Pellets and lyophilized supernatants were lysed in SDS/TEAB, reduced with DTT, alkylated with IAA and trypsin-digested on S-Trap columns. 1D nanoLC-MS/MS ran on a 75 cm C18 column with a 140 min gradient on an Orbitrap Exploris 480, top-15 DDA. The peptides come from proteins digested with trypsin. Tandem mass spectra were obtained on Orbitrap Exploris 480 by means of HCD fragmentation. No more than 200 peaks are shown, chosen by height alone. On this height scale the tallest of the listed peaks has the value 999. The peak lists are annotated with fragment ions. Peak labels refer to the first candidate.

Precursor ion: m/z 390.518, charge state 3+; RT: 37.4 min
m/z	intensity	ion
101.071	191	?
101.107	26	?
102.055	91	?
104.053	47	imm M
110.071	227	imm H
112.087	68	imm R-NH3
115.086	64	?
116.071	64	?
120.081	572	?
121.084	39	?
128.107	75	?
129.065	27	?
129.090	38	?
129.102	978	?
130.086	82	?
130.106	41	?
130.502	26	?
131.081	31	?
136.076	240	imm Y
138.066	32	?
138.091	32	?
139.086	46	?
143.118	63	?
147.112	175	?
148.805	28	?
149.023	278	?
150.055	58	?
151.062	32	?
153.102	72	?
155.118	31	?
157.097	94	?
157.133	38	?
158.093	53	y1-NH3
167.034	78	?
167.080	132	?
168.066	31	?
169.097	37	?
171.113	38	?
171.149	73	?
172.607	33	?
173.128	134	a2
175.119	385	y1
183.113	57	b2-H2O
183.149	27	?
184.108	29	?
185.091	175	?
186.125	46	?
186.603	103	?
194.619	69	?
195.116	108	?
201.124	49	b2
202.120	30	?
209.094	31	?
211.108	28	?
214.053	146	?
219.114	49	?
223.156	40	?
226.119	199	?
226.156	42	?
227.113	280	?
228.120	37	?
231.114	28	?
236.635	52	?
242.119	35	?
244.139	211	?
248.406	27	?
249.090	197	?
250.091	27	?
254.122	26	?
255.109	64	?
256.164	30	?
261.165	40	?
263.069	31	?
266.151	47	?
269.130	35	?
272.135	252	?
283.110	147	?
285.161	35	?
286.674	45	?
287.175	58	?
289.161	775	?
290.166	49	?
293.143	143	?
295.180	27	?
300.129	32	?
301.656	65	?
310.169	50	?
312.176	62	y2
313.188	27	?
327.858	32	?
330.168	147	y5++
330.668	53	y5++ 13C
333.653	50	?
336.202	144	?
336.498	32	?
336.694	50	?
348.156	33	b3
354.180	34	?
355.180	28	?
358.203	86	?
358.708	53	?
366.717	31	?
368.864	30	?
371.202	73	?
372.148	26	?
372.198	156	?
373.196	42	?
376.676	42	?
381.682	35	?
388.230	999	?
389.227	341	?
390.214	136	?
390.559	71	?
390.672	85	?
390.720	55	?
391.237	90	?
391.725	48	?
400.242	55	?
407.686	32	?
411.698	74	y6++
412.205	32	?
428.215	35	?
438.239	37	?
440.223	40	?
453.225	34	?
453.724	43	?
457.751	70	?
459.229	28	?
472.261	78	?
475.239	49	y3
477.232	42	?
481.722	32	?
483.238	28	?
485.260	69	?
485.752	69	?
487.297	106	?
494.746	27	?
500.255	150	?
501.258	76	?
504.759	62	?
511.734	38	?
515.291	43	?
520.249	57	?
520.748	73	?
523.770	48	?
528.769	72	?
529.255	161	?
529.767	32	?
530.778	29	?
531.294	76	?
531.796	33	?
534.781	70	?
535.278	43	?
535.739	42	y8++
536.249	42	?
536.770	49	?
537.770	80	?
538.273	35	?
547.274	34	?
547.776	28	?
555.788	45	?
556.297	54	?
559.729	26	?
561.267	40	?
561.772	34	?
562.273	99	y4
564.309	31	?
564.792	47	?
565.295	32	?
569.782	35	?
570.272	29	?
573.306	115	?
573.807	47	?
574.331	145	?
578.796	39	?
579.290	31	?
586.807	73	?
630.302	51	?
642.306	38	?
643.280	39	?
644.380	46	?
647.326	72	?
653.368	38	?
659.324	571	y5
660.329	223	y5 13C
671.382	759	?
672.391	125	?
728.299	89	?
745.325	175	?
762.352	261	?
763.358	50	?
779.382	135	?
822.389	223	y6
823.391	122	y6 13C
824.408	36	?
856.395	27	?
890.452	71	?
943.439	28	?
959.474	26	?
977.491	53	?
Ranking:
1. VTM[Oxidation]YPSYHR (confidence 0.99)
Modifications: oxidation on M3
Chemical formula: C52H76N14O15S
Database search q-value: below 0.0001
Observed mass: 1168.532 Da
Another precursor seems to contribute: SRQQFDKPSVVNR (4+), giving 244.139 -> b2, 289.161 -> y2, 372.198 -> b3, 388.230 -> y3, 487.297 -> y4, 500.255 -> b4, 574.331 -> y5, 647.326 -> b5, 671.382 -> y6, 762.352 -> b6, 890.452 -> b7